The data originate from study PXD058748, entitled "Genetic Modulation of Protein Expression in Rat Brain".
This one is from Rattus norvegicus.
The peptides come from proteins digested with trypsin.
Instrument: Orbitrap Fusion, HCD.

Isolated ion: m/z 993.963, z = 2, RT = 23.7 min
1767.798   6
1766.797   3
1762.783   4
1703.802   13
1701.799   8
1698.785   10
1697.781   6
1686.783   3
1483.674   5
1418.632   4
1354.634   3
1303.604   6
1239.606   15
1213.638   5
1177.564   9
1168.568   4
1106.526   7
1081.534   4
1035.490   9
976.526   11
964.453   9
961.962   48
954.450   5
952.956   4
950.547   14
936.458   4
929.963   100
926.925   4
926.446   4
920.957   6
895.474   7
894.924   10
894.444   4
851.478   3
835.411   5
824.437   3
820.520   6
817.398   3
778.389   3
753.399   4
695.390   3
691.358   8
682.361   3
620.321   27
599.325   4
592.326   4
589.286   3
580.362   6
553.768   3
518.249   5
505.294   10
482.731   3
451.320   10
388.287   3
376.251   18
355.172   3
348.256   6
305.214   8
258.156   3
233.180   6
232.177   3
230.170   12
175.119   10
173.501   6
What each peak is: [(175.12, "y1"), (258.16, "y2-CH4SO"), (305.21, "whole tag"), (348.26, "a1"), (376.25, "b1"), (505.29, "b2"), (592.33, "a3"), (599.33, "y5-CH4SO"), (620.32, "b3"), (691.36, "b4"), (778.39, "b5"), (817.40, "b6-H2O"), (835.41, "b6"), (936.46, "a7"), (961.96, "precursor-CH4SO^2"), (964.45, "b7"), (1035.49, "b8"), (1106.53, "b9"), (1177.56, "b10"), (1303.60, "y13-CH4SO"), (1418.63, "y14-CH4SO")]
Proposed peptide: (tmtpro)-AEDASGEAAAM(ox)LNNM(ox)R (almost certain, 99%)
Chemical formula: C72[13C]7H132N22[15N]2O31S2
Monoisotopic mass: 1985.9107 Da
Backbone bonds with an ion: 11 of 15
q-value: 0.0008
Protein match: Solute carrier family 12 member 5 (Slc12a5, Q63633)
Residues: 239-254
Protein's organism: Rattus norvegicus
Precursor neutral mass: 1985.911 Da
Order not shown by the fragments: M11-M15